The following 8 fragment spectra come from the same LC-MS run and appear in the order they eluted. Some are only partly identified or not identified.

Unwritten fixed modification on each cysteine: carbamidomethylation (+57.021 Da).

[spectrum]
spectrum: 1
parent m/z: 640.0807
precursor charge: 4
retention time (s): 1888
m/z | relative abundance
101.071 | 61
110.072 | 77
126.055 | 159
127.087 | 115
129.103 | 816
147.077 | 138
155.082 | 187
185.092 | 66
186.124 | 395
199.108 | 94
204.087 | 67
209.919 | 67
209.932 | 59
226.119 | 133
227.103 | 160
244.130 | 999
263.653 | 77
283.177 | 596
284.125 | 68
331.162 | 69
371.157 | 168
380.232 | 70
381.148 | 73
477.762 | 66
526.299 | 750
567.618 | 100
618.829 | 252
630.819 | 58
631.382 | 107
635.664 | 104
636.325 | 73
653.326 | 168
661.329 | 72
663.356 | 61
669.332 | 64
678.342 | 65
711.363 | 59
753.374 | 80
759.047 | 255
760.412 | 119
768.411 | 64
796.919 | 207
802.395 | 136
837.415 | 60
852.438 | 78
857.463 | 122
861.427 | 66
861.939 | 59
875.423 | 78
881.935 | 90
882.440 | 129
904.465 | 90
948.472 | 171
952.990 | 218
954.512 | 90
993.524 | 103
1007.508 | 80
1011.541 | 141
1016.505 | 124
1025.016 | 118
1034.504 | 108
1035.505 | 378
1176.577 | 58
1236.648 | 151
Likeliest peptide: PGKPEGSPSQGGNKPQGPPPHPGKPQ
Confidence in the match: secure, 99%
Other contenders: none found
Mods: none
Formula: C111H173N35O35
Peak labels: 101.071 [imm(Q)], 110.072 [imm(H)], 127.087 [a2], 147.077 [y1], 155.082 [b2], 185.092 [internal SP], 186.124 [internal GK], 226.119 [y2-H2O], 227.103 [y2-NH3], 244.130 [y2], 263.653 [y5 2+], 283.177 [b3], 284.125 [internal PEG], 371.157 [internal PEGS], 380.232 [b4], 477.762 [y9 2+], 526.299 [y5], 567.618 [b18 3+], 618.829 [y12 2+], 635.664 [y19 3+], 653.326 [b7], 661.329 [b14 2+], 663.356 [y6], 759.047 [y23 3+], 760.412 [y7], 768.411 [y15 2+], 796.919 [y16 2+], 802.395 [b17 2+], 837.415 [b9], 852.438 [y17-NH3 2+], 857.463 [y8], 904.465 [y18 2+], 952.990 [y19 2+], 954.512 [y9], 1007.508 [b21-H2O 2+], 1011.541 [y10], 1016.505 [b21 2+], 1025.016 [y21 2+], 1236.648 [y12]

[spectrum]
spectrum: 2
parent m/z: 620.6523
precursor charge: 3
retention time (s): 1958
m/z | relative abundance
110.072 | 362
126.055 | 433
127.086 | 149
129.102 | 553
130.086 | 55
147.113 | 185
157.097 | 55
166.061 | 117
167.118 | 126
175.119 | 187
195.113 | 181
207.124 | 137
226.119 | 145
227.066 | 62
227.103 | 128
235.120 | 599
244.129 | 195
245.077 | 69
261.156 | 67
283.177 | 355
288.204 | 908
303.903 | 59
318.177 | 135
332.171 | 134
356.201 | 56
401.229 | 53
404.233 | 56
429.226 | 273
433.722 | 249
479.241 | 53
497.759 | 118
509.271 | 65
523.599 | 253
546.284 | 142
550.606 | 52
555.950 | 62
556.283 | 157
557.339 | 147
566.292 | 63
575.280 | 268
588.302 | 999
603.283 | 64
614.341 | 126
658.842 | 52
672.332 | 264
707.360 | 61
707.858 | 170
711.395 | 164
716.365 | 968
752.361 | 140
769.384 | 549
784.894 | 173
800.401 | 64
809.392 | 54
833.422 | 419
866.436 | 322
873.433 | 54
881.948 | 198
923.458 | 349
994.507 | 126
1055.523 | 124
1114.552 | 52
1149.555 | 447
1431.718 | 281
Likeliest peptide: PPPHPGKPQ(+0.98)GPPPQEGNK
Confidence in the match: secure, 99%
Other contenders: none found
Mods: deamidation on Q9
Formula: C83H126N24O25
Peak labels: 110.072 [imm(H)], 129.102 [y1-H2O], 130.086 [y1-NH3], 147.113 [y1], 167.118 [a2], 195.113 [b2], 207.124 [internal PH-CO], 226.119 [internal PQ], 227.103 [internal PQ(+0.98)], 235.120 [internal PH], 244.129 [y2-NH3], 261.156 [y2], 283.177 [internal PGK], 318.177 [y3], 332.171 [internal PPH], 356.201 [b7 2+], 401.229 [a4], 429.226 [b4], 433.722 [y8 2+], 497.759 [b10 2+], 509.271 [internal PGKPQ(+0.98)], 523.599 [y15 3+], 546.284 [b11 2+], 555.950 [y16 3+], 566.292 [internal PGKPQ(+0.98)G], 575.280 [y5], 588.302 [y17 3+], 614.341 [internal PPHPGK], 672.332 [y6], 707.858 [y14-NH3 2+], 711.395 [b7], 716.365 [y14 2+], 752.361 [y7-NH3], 769.384 [y7], 784.894 [y15 2+], 800.401 [b16 2+], 833.422 [y16 2+], 866.436 [y8], 873.433 [y17-NH3 2+], 881.948 [y17 2+], 923.458 [y9], 994.507 [b10], 1149.555 [y11], 1431.718 [y14]

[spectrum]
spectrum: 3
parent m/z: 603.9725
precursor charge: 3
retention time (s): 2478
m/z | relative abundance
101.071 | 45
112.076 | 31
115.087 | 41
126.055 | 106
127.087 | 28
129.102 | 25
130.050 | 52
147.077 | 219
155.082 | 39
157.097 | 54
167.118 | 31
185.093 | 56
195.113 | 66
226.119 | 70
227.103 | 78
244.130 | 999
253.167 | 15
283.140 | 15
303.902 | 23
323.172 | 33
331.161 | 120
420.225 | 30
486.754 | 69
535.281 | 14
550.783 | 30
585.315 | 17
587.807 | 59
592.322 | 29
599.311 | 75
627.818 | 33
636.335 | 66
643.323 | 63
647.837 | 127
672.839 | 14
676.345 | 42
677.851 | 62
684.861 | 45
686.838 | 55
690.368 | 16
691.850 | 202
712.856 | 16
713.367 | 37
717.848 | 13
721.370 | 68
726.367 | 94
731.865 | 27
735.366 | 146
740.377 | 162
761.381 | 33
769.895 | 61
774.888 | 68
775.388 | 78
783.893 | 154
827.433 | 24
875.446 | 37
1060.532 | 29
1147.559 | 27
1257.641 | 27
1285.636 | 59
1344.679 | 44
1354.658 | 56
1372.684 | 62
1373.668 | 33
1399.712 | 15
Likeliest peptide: GN(+0.98)ASPPAGPSNVPKFGSPK
Confidence in the match: outside chance, 30%
Other contenders: ELWQRVSLEM(+15.99)ATFSP, outside chance, 15%; GNASPPAGPSN(+0.98)VPKFGSPK, outside chance, 10%
Peak labels for the first candidate: 129.102 [y1-H2O], 157.097 [y3-H2O 2+], 535.281 [y5], 599.311 [y12-NH3 2+], 731.865 [b16-NH3 2+], 740.377 [b16 2+], 774.888 [b17-H2O 2+], 775.388 [b17-H2O 2+ isotope], 783.893 [b17 2+], 1147.559 [b13], 1257.641 [b14-H2O]

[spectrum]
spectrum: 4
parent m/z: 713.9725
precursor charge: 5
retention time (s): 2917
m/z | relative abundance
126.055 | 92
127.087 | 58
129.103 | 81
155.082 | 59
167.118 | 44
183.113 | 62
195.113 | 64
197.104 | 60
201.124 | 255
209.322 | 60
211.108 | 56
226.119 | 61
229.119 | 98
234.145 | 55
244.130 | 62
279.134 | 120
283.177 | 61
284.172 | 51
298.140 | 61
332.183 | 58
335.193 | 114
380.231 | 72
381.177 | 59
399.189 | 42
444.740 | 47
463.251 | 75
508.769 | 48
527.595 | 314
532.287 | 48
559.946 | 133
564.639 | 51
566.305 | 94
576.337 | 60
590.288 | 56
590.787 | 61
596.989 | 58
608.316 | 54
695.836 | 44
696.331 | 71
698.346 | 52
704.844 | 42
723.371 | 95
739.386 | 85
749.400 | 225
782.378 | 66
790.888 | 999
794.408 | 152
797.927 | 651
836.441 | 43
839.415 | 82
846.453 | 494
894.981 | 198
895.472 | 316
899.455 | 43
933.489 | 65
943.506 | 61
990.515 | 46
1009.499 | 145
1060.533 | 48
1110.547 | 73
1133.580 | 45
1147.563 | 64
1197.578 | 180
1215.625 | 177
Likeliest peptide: QPPQQGQAPRPPRGGQPPPPPGQPKGAPPAQPQQP
Confidence in the match: probable, 90%
Other contenders: none found
Mods: none
Formula: C157H245N51O45
Peak labels: 226.119 [b2], 244.130 [y2], 283.177 [internal PKG], 608.316 [y12 2+], 739.386 [b14-H2O 2+], 749.400 [y15 2+], 794.408 [y24 3+], 797.927 [y16 2+], 846.453 [y17 2+], 894.981 [y18 2+], 933.489 [y9], 943.506 [y19 2+], 990.515 [y10], 1215.625 [b24-H2O 2+]

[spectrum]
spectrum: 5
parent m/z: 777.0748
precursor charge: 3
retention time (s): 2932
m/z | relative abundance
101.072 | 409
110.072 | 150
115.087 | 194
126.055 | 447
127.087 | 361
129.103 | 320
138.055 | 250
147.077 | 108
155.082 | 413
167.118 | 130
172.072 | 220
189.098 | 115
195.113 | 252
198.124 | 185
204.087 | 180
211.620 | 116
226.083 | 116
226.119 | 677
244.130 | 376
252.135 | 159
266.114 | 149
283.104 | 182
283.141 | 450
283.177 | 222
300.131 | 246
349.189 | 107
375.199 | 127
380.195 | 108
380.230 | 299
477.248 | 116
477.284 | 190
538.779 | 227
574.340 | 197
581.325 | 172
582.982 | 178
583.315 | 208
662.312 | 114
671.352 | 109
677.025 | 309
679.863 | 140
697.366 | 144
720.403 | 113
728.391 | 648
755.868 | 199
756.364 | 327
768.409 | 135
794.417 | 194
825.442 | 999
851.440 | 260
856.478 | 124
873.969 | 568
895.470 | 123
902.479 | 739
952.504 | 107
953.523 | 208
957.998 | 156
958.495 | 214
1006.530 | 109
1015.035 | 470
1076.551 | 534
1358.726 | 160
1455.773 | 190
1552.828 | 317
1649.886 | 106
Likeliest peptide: GN(+0.98)KPQGPPPPPGKPQGPPPQGGNK
Confidence in the match: probable, 95%
Other contenders: none found
Mods: deamidation on N2
Formula: C103H161N31O31
Peak labels: 101.072 [imm(Q)], 127.087 [internal GP-CO], 129.103 [y1-H2O], 155.082 [internal GP], 167.118 [internal PP-CO], 172.072 [internal GN], 195.113 [internal PP], 198.124 [internal PQ-CO], 226.119 [internal PQ], 244.130 [y2-NH3], 252.135 [y5 2+], 283.141 [b3-H2O], 283.177 [internal PGK], 349.189 [y7 2+], 375.199 [y4], 380.195 [b4-H2O], 380.230 [internal PPGK], 477.248 [b10-H2O 2+], 477.284 [internal PPPGK], 538.779 [y11 2+], 574.340 [internal PPPPGK], 671.352 [y14-NH3 2+], 677.025 [y21 3+], 679.863 [y14 2+], 697.366 [y7], 728.391 [y15 2+], 768.409 [b16 2+], 794.417 [y8], 825.442 [y17 2+], 851.440 [y9], 873.969 [y18 2+], 902.479 [y19 2+], 957.998 [y20-NH3 2+], 958.495 [y20-NH3 2+ isotope], 1006.530 [b21 2+], 1015.035 [y21 2+], 1076.551 [y11], 1358.726 [y14], 1455.773 [y15], 1552.828 [y16], 1649.886 [y17]

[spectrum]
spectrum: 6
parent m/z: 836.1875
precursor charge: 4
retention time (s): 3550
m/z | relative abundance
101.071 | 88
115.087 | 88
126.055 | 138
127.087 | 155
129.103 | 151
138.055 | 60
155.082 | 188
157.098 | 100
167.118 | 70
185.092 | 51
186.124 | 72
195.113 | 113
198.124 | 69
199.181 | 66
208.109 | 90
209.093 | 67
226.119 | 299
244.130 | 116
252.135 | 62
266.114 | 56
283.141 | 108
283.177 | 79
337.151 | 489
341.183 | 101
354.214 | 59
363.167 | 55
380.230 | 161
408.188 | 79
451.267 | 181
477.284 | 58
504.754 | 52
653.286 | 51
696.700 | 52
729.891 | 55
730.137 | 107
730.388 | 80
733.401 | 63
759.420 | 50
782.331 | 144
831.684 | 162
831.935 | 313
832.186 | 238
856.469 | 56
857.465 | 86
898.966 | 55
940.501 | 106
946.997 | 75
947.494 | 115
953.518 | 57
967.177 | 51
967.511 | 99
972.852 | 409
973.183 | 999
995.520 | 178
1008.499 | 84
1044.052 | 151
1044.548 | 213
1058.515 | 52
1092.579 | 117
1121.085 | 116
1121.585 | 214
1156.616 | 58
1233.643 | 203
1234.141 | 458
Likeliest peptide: QPQAPPAGKPQ(+0.98)GPPPPPQGGRPPRPAQGQQPPQ
Confidence in the match: uncertain, 40%
Other contenders: Q(+0.98)PQAPPAGKPQGPPPPPQGGRPPRPAQGQQPPQ, outside chance, 25%; QPQAPPAGKPQGPPPPPQGGRPPRPAQGQQPPQ picked at isotope +1, outside chance, 10%
Peak labels for the first candidate: 101.071 [a1], 127.087 [internal GP-CO], 155.082 [internal GP], 167.118 [internal PP-CO], 186.124 [internal GK], 195.113 [internal PP], 198.124 [a2], 208.109 [b2-H2O], 209.093 [b2-NH3], 226.119 [b2], 244.130 [y2], 252.135 [internal GPP], 283.141 [internal PQG], 283.177 [internal GKP], 337.151 [b3-NH3], 341.183 [y3], 354.214 [internal PAGK], 408.188 [b4-NH3], 451.267 [internal PPAGK], 831.684 [p-H2O 4+], 831.935 [p-NH3 4+], 832.186 [p-NH3 4+ isotope], 857.465 [b9-H2O], 946.997 [y18 2+], 947.494 [y18 2+ isotope], 973.183 [y29 3+], 995.520 [y19 2+], 1044.052 [y20 2+], 1044.548 [y20 2+ isotope], 1092.579 [y21 2+], 1121.085 [y22 2+], 1121.585 [y22 2+ isotope], 1234.141 [y24 2+]

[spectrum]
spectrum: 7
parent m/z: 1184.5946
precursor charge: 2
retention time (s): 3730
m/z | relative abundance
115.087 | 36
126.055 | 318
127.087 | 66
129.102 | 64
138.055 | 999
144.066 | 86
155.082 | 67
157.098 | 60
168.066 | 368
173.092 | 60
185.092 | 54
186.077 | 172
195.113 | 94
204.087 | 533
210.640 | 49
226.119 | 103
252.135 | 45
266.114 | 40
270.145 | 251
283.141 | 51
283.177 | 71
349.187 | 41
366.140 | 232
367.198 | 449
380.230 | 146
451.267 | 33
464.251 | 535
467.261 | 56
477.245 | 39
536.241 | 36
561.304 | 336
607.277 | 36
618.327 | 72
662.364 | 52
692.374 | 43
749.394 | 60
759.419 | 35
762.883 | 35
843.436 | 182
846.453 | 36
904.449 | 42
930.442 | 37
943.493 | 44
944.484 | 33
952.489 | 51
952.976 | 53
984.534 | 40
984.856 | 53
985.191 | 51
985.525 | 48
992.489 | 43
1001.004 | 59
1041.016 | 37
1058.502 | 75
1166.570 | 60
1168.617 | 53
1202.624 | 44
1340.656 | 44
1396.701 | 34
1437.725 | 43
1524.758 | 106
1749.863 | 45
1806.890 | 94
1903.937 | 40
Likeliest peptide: SPPGKPQGPPPQGGNQPQGPPPPPG picked at isotope +1
Confidence in the match: probable, 90%
Other contenders: none found
Mods: none
Formula: C105H159N31O32
Peak labels: 155.082 [y2-H2O], 157.098 [a2], 173.092 [y2], 185.092 [b2], 252.135 [y3-H2O], 270.145 [y3], 283.141 [internal PQG], 283.177 [internal PGK], 349.187 [y4-H2O], 367.198 [y4], 380.230 [internal PPGK], 464.251 [y5], 467.261 [b5], 477.245 [internal PQGPP], 561.304 [y6], 618.327 [y7], 692.374 [b7], 749.394 [b8], 762.883 [b16 2+], 843.436 [y9], 846.453 [b9], 943.493 [b10], 992.489 [b21-NH3 2+], 1001.004 [b21 2+], 1041.016 [b22-NH3 2+], 1168.617 [b12], 1396.701 [b15], 1524.758 [b16], 1749.863 [b18], 1806.890 [b19], 1903.937 [b20]

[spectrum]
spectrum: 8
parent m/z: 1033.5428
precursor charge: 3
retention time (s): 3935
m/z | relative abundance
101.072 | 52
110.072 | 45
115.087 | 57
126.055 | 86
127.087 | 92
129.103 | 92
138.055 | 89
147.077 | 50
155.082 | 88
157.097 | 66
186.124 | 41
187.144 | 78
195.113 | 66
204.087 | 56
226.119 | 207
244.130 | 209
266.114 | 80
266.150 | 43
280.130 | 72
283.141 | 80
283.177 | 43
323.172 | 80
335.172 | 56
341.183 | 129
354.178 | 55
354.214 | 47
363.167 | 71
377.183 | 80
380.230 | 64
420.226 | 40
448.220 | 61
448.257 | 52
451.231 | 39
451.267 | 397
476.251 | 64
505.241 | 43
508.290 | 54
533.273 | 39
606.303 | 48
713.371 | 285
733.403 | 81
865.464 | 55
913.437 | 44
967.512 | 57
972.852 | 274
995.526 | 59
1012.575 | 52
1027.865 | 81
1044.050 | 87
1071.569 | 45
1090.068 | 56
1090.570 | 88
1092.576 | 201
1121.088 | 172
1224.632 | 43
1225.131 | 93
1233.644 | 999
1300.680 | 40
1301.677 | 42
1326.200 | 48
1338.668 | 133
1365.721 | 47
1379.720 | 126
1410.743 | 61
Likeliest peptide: (-17.03)-QAPPAGKPQGPPPPPQGGRPPRPAQGQQPPQ
Confidence in the match: probable, 90%
Other contenders: none found
Mods: cyclisation to pyroglutamate on the N-terminus
Formula: C137H212N44O39
Peak labels: 101.072 [imm(Q)], 147.077 [y1], 155.082 [a2], 186.124 [internal GK], 195.113 [internal PP], 226.119 [y2-H2O], 244.130 [y2], 266.150 [internal APP], 280.130 [b3], 283.141 [internal PQG], 283.177 [internal GKP], 323.172 [y3-H2O], 341.183 [y3], 354.178 [internal QQP], 354.214 [internal KPQ], 377.183 [b4], 420.226 [a5], 448.220 [b5], 451.231 [y4-H2O], 451.267 [internal PPAGK], 505.241 [b6], 972.852 [y29 3+], 995.526 [y19 2+], 1027.865 [p-NH3 3+], 1044.050 [y20 2+], 1092.576 [y21 2+], 1121.088 [y22 2+], 1225.131 [y24-NH3 2+], 1233.644 [y24 2+], 1300.680 [y12], 1301.677 [y12 isotope], 1326.200 [y26 2+], 1379.720 [b28 2+]

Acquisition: Biological source: Homo sapiens. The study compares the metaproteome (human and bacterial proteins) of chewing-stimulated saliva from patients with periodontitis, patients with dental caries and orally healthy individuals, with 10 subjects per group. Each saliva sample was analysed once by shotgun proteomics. Frag. method: HCD.